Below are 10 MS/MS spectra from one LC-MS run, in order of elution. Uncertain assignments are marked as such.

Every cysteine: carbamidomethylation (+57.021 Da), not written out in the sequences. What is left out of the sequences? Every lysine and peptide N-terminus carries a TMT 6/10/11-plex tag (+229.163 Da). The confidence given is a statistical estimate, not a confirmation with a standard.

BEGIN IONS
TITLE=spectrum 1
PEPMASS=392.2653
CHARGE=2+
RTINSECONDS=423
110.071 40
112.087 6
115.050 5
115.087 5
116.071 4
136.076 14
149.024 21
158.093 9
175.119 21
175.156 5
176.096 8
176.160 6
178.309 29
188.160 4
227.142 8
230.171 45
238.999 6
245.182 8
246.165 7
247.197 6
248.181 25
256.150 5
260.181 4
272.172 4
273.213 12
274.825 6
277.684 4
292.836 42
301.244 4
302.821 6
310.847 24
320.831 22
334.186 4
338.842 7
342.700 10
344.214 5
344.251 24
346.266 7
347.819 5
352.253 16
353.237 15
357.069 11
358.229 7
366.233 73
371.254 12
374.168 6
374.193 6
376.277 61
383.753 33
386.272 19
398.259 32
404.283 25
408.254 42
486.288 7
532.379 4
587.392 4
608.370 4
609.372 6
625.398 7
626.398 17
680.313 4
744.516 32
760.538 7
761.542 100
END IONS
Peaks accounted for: no assignments
Proposed peptides: no reliable match

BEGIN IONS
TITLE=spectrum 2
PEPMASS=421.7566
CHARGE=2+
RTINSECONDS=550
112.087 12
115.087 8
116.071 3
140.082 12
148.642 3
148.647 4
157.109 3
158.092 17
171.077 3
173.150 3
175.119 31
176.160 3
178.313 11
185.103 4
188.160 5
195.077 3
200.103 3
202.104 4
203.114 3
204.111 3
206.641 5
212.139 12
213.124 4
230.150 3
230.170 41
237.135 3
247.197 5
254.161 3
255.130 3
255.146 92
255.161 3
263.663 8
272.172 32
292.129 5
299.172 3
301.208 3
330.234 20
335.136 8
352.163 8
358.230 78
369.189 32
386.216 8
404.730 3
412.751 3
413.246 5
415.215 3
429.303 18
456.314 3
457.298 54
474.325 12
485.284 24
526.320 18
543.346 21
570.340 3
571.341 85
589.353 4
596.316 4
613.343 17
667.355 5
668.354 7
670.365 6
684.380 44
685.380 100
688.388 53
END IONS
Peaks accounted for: no assignments
Proposed peptides: none found

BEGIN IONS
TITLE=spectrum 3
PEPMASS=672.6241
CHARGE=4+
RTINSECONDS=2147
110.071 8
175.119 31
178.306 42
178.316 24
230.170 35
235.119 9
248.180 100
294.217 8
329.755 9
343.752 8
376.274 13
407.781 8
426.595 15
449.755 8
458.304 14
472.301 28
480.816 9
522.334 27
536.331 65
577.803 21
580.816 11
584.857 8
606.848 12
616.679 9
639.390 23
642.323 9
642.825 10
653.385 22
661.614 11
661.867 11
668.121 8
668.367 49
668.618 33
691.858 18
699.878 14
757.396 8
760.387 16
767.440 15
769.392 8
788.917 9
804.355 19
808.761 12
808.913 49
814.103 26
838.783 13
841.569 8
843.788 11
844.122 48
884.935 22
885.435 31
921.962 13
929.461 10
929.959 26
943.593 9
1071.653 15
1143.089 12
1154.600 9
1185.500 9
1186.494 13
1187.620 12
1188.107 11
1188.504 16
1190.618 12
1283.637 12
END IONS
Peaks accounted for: no assignments
Proposed peptides: no peptide assigned

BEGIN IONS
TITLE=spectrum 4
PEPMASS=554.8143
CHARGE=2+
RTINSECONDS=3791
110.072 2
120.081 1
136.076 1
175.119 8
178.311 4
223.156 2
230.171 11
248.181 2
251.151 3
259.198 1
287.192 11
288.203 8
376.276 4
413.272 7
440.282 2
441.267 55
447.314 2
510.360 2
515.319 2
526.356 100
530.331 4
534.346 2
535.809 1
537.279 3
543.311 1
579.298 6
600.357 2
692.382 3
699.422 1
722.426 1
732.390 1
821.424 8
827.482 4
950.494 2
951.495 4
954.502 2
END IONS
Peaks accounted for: Imm-F = 120.081; y1 = 175.119; whole tag = 230.171; y2 = 288.203; y4 = 530.331; b3 = 579.298; b4 = 692.382; y6 = 732.390; b5 = 821.424
Proposed peptides:
1. FSDIEIR [75%]

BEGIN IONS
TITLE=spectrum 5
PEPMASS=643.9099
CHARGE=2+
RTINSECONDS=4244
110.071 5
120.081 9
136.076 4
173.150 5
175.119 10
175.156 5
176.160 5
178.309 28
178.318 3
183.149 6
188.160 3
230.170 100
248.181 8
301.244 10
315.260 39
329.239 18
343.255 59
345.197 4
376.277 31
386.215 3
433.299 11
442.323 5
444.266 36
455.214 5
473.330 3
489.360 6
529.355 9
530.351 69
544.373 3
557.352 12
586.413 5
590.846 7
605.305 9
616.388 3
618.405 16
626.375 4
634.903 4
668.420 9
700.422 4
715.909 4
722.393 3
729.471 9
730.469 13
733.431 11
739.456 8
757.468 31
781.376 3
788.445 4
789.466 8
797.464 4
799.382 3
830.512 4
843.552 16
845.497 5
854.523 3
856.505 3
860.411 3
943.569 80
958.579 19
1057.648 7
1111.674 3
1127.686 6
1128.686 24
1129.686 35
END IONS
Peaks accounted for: whole tag = 230.170; a1 = 301.244; b1 = 329.239; y1 = 376.277; y2 = 433.299; b2 = 444.266; a3 = 529.355; y3 = 530.351; b3 = 557.352; b4-H2O = 626.375; parent-H2O++ = 634.903; a5 = 729.471; y5 = 730.469; b5-H2O = 739.456; b5 = 757.468; y6 = 843.552; b6 = 854.523; y7 = 958.579
Proposed peptides:
1. VDLSLPGK [85%]
Precursor mass error: +3.2 ppm | Cleavages seen: 6 of 7

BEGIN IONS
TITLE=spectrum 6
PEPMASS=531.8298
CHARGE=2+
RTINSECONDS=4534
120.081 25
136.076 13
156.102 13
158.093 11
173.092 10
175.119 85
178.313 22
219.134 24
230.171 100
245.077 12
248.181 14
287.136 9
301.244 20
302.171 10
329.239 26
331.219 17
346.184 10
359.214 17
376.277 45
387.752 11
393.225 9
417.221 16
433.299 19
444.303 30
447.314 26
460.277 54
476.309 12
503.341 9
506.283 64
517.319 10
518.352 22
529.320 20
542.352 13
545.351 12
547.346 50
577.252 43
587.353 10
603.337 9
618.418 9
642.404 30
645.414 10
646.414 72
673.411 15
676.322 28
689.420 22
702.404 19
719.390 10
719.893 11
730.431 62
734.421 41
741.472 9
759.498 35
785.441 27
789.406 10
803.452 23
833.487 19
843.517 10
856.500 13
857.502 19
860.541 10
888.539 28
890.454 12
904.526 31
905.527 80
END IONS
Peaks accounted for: Imm-F = 120.081; y1-NH3 = 158.093; y1 = 175.119; whole tag = 230.171; y2-NH3 = 287.136; a1 = 301.244; b1 = 329.239; b2 = 476.309; b3 = 547.346; y5 = 587.353; a4 = 618.418; b4 = 646.414; y6 = 734.421; b5 = 759.498; a6 = 860.541; b6 = 888.539
Proposed peptides:
1. VFAVLER [80%]

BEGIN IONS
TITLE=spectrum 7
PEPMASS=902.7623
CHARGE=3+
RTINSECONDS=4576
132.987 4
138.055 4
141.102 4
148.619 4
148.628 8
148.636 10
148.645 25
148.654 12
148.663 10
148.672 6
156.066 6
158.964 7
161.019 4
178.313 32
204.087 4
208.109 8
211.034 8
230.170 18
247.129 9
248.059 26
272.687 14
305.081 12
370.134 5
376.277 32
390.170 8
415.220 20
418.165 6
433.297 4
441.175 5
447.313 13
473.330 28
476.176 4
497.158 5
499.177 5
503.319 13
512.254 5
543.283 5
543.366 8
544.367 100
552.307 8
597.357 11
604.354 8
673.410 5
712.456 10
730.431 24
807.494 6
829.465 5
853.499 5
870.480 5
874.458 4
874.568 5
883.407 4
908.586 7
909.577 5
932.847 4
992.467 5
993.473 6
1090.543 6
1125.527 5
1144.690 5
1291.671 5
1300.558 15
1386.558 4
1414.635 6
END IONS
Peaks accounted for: no assignments
Proposed peptides: unidentified

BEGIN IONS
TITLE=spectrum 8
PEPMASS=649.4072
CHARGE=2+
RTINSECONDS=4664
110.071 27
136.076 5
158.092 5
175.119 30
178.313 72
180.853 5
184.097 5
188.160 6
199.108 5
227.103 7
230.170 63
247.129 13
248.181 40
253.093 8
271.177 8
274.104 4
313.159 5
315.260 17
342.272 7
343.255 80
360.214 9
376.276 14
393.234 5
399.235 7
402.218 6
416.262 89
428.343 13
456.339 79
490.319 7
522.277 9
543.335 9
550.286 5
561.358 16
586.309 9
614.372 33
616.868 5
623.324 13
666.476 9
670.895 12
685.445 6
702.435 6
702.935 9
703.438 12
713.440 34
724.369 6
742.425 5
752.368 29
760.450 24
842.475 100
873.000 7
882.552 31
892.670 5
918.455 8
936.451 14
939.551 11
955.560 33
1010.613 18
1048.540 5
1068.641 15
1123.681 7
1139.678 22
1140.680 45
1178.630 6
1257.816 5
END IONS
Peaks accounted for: y1-NH3 = 158.092; y1 = 175.119; whole tag = 230.170; y2-NH3 = 271.177; int(TDG) = 274.104; a1 = 315.260; b1 = 343.255; y4-NH3 = 399.235; y4 = 416.262; a2 = 428.343; b2 = 456.339; b4 = 666.476; y8 = 842.475; b6 = 882.552; y9 = 955.560; b8 = 1010.613
Proposed peptides:
1. LIPLTDGAIR [85%]
Precursor mass error: +2.3 ppm | Cleavages seen: 6 of 9

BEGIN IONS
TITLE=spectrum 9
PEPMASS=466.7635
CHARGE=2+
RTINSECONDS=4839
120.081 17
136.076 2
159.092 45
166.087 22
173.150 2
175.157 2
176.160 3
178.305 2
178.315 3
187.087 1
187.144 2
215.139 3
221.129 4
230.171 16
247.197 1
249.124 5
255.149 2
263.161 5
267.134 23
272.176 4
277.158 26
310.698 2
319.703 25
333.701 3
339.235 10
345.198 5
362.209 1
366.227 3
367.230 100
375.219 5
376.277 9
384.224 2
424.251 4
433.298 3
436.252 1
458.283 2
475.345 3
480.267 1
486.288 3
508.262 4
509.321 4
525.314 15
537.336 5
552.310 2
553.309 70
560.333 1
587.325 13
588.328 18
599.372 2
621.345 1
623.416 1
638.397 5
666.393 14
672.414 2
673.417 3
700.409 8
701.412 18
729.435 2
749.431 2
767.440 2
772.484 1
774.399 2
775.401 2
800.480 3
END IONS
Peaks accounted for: no assignments
Proposed peptides: no reliable match

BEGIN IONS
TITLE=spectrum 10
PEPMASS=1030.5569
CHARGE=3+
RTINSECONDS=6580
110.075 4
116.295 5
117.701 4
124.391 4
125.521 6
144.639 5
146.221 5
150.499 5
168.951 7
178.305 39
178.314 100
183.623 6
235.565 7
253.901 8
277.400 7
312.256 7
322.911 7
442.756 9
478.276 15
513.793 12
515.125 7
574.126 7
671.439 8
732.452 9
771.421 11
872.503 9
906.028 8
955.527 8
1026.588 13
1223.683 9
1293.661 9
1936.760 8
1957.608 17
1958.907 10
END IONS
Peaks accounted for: y4 = 732.452; b5 = 771.421; y6-CH4SO = 872.503; b7 = 955.527; b8 = 1026.588; b10-NH3 = 1223.683; y9 = 1293.661
Proposed peptides:
1. ANLQDLAALTGGEVITDELGM[+15.9949]NLEK [60%]

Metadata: The sample originates from Arabidopsis thaliana. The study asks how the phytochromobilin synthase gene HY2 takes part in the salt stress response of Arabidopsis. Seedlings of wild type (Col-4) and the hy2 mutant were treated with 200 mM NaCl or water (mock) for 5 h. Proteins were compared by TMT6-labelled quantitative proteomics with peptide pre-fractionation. Recorded for this sample: strain: Col-4; material: seedlings; genotype: wild type; medium: half-strength Murashige and Skoog, 1% sucrose, agar; fraction: 5. The protease here was trypsin. Acquired on Orbitrap Fusion Lumos with HCD.